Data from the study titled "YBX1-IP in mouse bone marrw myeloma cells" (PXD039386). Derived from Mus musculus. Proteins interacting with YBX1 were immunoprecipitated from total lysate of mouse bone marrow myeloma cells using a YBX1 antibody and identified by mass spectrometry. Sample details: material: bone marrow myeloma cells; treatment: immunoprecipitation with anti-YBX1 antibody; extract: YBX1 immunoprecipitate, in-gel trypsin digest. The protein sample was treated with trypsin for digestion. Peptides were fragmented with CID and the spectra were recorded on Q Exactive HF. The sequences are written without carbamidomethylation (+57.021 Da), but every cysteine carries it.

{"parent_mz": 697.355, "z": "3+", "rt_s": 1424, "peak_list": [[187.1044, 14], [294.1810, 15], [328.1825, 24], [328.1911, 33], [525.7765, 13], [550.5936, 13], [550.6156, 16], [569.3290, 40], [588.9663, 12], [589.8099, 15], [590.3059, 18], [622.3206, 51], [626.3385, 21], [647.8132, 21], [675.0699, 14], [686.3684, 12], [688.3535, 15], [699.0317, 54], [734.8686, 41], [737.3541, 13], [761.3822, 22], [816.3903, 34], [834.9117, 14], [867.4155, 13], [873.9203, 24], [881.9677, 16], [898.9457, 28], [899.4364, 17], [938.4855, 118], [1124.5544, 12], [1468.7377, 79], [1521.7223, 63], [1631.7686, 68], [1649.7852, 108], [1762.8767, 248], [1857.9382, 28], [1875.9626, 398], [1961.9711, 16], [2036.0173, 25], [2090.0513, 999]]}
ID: DVLLQVEDERRN[+0.9840]AEQFK 0.98
Elemental formula: C89H144N26O32 | Calculated mass: 2089.0440 Da | Share of listed intensity explained: 88% | Source protein: Myosin-9 (Myh9, Q8VDD5) | Location: 1846-1862 | Order taken from the database: D1-V2, V6-D8, E9-R11, A13-E14, F16-K17
Peak assignments: 187.1044 a2 | 294.1810 y2 | 328.1825 b3 | 569.3290 b5 | 589.8099 y9(2+) | 590.3059 b10-H2O(2+) | 622.3206 y5 | 734.8686 b12(2+) | 737.3541 y6 | 761.3822 y12(2+) | 816.3903 y13-H2O(2+) | 834.9117 b14(2+) | 898.9457 b15(2+) | 938.4855 y15(2+) | 1468.7377 b12 | 1521.7223 y12 | 1631.7686 y13-H2O | 1649.7852 y13 | 1762.8767 y14 | 1857.9382 y15-H2O | 1875.9626 y15 | 2090.0513 prec